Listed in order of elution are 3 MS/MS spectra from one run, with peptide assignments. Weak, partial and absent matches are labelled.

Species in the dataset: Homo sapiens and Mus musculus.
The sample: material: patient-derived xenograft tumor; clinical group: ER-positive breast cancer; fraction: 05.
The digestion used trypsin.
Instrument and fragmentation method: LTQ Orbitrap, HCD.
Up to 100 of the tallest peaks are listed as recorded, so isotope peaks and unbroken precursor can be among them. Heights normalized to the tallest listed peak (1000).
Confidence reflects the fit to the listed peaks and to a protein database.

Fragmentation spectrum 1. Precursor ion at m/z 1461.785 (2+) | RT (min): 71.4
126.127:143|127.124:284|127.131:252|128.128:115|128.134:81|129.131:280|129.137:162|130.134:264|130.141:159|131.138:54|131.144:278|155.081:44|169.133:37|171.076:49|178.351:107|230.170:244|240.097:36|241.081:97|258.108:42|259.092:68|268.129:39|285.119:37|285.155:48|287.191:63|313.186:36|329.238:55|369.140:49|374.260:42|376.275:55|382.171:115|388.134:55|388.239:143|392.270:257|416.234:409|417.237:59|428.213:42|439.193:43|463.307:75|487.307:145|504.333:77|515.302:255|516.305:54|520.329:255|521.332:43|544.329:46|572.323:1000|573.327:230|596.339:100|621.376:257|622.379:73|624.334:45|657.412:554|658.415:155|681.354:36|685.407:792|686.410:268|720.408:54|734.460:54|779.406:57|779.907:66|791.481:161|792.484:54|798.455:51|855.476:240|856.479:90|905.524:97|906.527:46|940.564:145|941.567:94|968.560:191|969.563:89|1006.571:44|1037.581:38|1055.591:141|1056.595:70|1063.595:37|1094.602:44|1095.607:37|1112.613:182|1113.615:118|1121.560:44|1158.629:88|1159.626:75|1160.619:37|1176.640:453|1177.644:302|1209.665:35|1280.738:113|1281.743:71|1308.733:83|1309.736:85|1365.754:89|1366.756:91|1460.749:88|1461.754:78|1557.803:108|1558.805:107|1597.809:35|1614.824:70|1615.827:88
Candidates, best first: unassigned

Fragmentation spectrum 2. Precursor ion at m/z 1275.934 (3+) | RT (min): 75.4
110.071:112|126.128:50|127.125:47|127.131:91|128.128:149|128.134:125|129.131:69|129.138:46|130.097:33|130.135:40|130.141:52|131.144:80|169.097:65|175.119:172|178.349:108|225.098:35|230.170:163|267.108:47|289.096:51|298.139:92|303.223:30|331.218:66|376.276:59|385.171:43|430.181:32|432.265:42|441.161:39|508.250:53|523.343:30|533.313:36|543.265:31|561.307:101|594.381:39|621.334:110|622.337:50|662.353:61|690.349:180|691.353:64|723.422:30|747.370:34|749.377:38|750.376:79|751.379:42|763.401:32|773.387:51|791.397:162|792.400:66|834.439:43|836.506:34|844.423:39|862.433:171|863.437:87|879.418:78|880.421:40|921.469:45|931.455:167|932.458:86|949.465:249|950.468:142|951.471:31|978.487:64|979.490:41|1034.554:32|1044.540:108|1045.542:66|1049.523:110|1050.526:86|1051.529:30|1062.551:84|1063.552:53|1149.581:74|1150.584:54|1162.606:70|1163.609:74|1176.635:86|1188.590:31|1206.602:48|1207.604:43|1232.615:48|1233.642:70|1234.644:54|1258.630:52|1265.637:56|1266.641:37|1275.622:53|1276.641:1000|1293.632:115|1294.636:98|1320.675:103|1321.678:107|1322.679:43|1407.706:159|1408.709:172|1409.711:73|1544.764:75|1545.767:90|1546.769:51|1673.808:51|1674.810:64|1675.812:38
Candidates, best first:
#1 [TMT6plex]-TTEETASISGSPAESSC[Carbamidomethyl]QVEHSSALAVEELGFER at M+1 (0.95)
Modified residues: a TMT 6/10/11-plex tag on the N-terminus and carbamidomethylation on C17
Order taken from the database: P12-V19, G31-E33
Fragment ions: y1 +R (175.119) | y4 +GFE (508.250) | y5 +L (621.334) | y6 +E (750.376) | y7 +E (879.418) | y8 +V (978.487) | y9 +A (1049.523) | y10 +L (1162.606) | y11 +A (1233.642) | y12 +S (1320.675) | y13 +S (1407.706) | y14 +H (1544.764) | y15 +E (1673.808) | b1 +[TMT6plex]-T (331.218) | b2 +T (432.265) | b3 +E (561.307) | b4 +E (690.349) | b5 +T (791.397) | b6 +A (862.433) | b7 +S (949.465) | b8 +I (1062.551) | b9 +S (1149.581) | b10 +G (1206.602) | b11 +S (1293.632) | b5-18 (773.387) | b6-18 (844.423) | b7-18 (931.455) | b8-18 (1044.540) | b10-18 (1188.590) | a1 (303.223) | a3 (533.313) | a4 (662.353) | a5 (763.401) | a6 (834.439) | a7 (921.469) | a8 (1034.554) | a11 (1265.637) | internal PA (169.097) | internal HS (225.098) | internal EH (267.108) | internal C[Carbamidomethyl]Q (289.096) | internal PAE (298.139) | internal SPAE (385.171) | Imm-H (110.071) | intact tag (230.170) | reporter (126.128) | reporter (127.125) | reporter (127.131) | reporter (128.128) | reporter (128.134) | reporter (129.131) | reporter (129.138) | reporter (130.135) | reporter (130.141) | reporter (131.144) | y5 13C (622.337) | b4 13C (691.353) | y6 13C (751.379) | b5 13C (792.400) | b6 13C (863.437) | y7 13C (880.421) | b7-18 13C (932.458) | b7 13C (950.468) | b7 13C2 (951.471) | y8 13C (979.490) | b8-18 13C (1045.542) | y9 13C (1050.526) | y9 13C2 (1051.529) | b8 13C (1063.552) | b9 13C (1150.584) | y10 13C (1163.609) | b10 13C (1207.604) | y11 13C (1234.644) | a11 13C (1266.641) | b11 13C (1294.636) | y12 13C (1321.678) | y12 13C2 (1322.679) | y13 13C (1408.709) | y13 13C2 (1409.711) | y14 13C (1545.767) | y14 13C2 (1546.769) | y15 13C (1674.810) | y15 13C2 (1675.812)

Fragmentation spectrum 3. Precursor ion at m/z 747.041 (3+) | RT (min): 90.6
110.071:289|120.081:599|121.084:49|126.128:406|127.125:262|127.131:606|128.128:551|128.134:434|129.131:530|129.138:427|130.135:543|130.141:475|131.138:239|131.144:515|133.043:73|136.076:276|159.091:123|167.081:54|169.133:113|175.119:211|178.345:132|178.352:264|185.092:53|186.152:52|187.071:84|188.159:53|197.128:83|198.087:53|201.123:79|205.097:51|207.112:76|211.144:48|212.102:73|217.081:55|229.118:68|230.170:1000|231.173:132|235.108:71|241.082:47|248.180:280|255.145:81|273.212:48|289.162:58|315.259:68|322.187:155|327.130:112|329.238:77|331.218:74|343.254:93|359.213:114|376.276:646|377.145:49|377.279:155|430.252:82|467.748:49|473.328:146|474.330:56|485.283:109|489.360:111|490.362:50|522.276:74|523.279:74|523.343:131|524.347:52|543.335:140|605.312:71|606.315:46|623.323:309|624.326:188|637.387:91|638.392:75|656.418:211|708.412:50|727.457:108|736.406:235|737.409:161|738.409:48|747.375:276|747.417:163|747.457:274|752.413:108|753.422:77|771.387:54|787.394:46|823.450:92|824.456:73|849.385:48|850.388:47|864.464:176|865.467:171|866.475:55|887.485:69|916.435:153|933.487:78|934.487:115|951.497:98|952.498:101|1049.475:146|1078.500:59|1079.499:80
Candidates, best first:
#1 [TMT6plex]-EYTLQSFGEMADNFK[TMT6plex] at M+1 (0.98)
Modified residues: a TMT 6/10/11-plex tag on the N-terminus and a TMT 6/10/11-plex tag on K15
Order taken from the database: F7-M10
Fragment ions: y1 +K[TMT6plex] (376.276) | y2 +F (523.343) | y3 +N (637.387) | y4 +D (752.413) | y5 +A (823.450) | b1 +[TMT6plex]-E (359.213) | b2 +Y (522.276) | b3 +T (623.323) | b4 +L (736.406) | b5 +Q (864.464) | b6 +S (951.497) | b3-18 (605.312) | b6-18 (933.487) | a1 (331.218) | a4 (708.412) | internal DNF (377.145) | Imm-F (120.081) | Imm-Y (136.076) | intact tag (230.170) | reporter (126.128) | reporter (127.125) | reporter (127.131) | reporter (128.128) | reporter (128.134) | reporter (129.131) | reporter (129.138) | reporter (130.135) | reporter (130.141) | reporter (131.138) | reporter (131.144) | Imm-F 13C (121.084) | intact tag 13C (231.173) | y1 13C (377.279) | b2 13C (523.279) | y2 13C (524.347) | b3-18 13C (606.315) | b3 13C (624.326) | y3 13C (638.392) | b4 13C (737.409) | b4 13C2 (738.409) | y4 13C (753.422) | y5 13C (824.456) | b5 13C (865.467) | b5 13C2 (866.475) | b6-18 13C (934.487) | b6 13C (952.498)